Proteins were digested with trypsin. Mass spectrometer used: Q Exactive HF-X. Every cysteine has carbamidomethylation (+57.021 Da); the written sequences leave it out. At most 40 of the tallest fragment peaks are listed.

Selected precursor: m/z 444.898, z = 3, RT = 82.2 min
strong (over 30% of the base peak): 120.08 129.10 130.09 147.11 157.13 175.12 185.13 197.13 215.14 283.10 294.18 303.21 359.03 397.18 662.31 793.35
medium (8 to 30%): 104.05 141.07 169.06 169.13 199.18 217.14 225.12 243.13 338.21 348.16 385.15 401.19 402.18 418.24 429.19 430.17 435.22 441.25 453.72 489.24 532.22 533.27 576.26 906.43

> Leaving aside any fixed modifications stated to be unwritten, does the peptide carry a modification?
No, none.

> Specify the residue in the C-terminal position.
Arginine (R)

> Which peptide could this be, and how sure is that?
{"ELLALMEDDKR": "99%"}

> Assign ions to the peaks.
ion	m/z
imm(M)	104.05
int LA-CO	157.13
y1+	175.12
int LA	185.13
a2+	215.14
b2-H2O+	225.12
b2+	243.13
y2+	303.21
b3-H2O+	338.21
y6++	397.18
y3+	418.24
y7++	453.72
y8++	489.24
y4+	533.27
y5+	662.31
y6+	793.35
y7+	906.43